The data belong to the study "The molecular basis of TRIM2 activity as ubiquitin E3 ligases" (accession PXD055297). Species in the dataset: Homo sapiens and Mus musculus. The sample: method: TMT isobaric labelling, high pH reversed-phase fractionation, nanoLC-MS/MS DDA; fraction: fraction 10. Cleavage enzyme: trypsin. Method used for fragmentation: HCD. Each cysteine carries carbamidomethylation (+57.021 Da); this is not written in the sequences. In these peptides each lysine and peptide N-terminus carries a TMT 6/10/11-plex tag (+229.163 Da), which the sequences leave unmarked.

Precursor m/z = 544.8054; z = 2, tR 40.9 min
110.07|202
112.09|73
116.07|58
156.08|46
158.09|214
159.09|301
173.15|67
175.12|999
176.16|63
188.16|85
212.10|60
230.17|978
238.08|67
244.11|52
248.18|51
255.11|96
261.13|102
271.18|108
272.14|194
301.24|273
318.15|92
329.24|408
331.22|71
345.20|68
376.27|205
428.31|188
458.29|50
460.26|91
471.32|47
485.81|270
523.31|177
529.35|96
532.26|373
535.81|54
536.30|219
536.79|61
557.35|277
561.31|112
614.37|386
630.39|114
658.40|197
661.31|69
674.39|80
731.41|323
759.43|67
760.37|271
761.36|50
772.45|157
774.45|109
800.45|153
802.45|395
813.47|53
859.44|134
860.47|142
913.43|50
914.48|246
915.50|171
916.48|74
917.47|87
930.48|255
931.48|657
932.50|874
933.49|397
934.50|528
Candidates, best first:
  VVEGWNR (confidence 99%)
Modifications: only the fixed ones; Formula: C46[13C]4H78N13[15N]O13; Theoretical neutral mass: 1087.5977 Da; Mass error: -1.4 ppm; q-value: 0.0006; Precursor neutral mass: 1087.596 Da
Interpreted peaks: 175.12 y_1; 230.17 cleaved tag; 329.24 b_1; 614.37 b_4; 532.26 y_4; 159.09 immonium W; 557.35 b_3; 301.24 a_1; 760.37 y_6; 158.09 y_1-17; 272.14 y_2-17; 428.31 b_2; 772.45 a_5; 800.45 b_5; 529.35 a_3; 112.09 immonium R-17; 661.31 y_5; 535.81 prec-18^2+